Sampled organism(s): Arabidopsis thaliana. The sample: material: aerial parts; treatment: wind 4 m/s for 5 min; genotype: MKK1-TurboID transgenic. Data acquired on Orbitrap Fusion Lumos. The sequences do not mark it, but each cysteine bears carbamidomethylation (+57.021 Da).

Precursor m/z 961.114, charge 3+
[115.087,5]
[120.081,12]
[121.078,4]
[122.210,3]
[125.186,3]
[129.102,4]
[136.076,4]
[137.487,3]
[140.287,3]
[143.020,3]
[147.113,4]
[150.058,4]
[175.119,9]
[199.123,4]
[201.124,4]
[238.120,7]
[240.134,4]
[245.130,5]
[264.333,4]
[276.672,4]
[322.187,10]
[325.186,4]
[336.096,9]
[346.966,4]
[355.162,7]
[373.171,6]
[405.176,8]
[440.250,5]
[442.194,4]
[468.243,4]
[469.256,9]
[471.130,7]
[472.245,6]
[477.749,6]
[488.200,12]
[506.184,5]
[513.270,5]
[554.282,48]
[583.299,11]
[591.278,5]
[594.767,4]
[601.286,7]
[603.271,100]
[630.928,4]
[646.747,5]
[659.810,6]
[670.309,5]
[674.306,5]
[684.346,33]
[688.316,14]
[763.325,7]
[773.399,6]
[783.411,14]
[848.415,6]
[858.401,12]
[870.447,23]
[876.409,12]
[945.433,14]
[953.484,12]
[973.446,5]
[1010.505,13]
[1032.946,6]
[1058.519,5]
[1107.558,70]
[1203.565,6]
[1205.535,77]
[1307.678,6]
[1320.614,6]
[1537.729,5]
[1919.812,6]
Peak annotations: y1 at 175.119, y2 at 322.187, y3 at 469.256, y4 at 583.299, y5 at 684.346, y6 at 783.411, y7 at 870.447, y10 at 1205.535, y10²⁺ at 603.271, y11²⁺ at 659.810, b4 at 405.176, b6 at 591.278, b8 at 763.325, b9 at 876.409, y8-H3PO4 at 953.484, y9-H3PO4 at 1010.505, y10-H3PO4 at 1107.558, y10-H3PO4²⁺ at 554.282, b9-H2O at 858.401, b10-H2O at 945.433, b11-H2O at 1058.519, a2 at 115.087, a9 at 848.415, internal IS at 201.124, internal PGT[+79.9663] at 336.096, internal DGIS at 373.171, imm F at 120.081
Matches:
1. AAFDSVDGISIGSLDDIPGT[+79.9663]SVTNFFR [0.95]
2. AAFDSVDGISIGSLDDIPGTS[+79.9663]VTNFFR [0.05]
Modified residues: phosphorylation on T20; Molecular formula: C124H190N31O46P; Calculated mass: 2880.3219 Da; Matched intensity: 71%; Backbone bonds with an ion: 13 of 26; Protein: Protein LPA3 (LPA3, Q8H0W0); Species: Arabidopsis thaliana; Precursor neutral mass: 2880.320 Da; Residues whose order the peaks leave open: A1-D4, S5-V6, D7-G8, S10-D16, P18-T20